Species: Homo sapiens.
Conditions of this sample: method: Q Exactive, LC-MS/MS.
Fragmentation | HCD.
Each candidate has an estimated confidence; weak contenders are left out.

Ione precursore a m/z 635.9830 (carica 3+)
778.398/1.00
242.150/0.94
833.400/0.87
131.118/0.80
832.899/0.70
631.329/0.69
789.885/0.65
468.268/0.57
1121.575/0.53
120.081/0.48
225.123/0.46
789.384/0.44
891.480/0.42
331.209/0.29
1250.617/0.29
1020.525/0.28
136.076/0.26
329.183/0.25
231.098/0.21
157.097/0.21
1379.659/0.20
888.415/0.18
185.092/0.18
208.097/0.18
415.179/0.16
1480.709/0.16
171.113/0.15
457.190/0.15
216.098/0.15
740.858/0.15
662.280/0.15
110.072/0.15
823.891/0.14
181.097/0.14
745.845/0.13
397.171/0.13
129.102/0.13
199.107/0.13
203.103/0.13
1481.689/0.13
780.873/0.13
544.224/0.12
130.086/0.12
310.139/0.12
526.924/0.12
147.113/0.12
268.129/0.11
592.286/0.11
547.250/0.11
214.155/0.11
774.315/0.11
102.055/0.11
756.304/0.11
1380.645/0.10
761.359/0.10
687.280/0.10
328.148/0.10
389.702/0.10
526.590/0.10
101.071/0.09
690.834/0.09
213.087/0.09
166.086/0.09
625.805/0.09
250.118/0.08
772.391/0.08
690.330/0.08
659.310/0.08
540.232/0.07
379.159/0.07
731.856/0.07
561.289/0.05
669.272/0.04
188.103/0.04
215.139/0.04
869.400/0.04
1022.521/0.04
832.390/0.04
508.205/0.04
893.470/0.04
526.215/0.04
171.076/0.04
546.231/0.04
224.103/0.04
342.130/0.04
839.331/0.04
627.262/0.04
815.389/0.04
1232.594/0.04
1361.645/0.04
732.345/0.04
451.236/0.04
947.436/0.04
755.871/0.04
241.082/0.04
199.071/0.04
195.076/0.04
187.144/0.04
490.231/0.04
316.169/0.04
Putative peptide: IQSPTEETEIFYHRGV
ID confidence: confident
Chemical formula: C85H128N22O28 | Calculated monoisotopic mass: 1904.9268 Da | Explained intensity: 77% | Backbone bonds with an ion: 12 of 15 | Protein: Sideroflexin-4 (SFXN4, Q6P4A7) | Taxon: Homo sapiens | Observed mass: 1904.927 Da
Fragment matches:
- Imm-Q, 101.071
- Imm-E, 102.055
- Imm-H, 110.072
- Imm-F, 120.081
- Imm-Y, 136.076
- y2-H2O, 157.097
- PT-CO internal, 171.113
- PT-H2O internal, 181.097
- SP internal, 185.092
- QS-CO internal, 188.103
- PT internal, 199.107
- TE-CO internal, 203.103
- TE-H2O internal, 213.087
- a2, 214.155
- QS internal, 216.098
- b2-NH3, 225.123
- TE internal, 231.098
- b2, 242.150
- PTE-H2O internal, 310.139
- y5(2+), 316.169
- PTE internal, 328.148
- b3, 329.183
- y3, 331.209
- y6(2+), 389.702
- SPTE internal, 415.179
- y4-NH3, 451.236
- PTEE internal, 457.190
- y4, 468.268
- y13(3+), 526.590
- y13(3+) iso1, 526.924
- y9(2+), 561.289
- y10(2+), 625.805
- y5, 631.329
- PTEETE internal, 687.280
- y11(2+), 690.330
- y11(2+) iso1, 690.834
- y12-H2O(2+), 731.856
- y12-NH3(2+), 732.345
- y12(2+), 740.858
- y6, 778.398
- y13-NH3(2+), 780.873
- y13(2+), 789.384
- y13(2+) iso1, 789.885
- y14-H2O(2+), 823.891
- y14(2+), 832.899
- y14(2+) iso1, 833.400
- y15-NH3(2+), 888.415
- y7, 891.480
- y8, 1020.525
- y9, 1121.575
- y10-H2O, 1232.594
- y10, 1250.617
- y11-H2O, 1361.645
- y11, 1379.659
- y12, 1480.709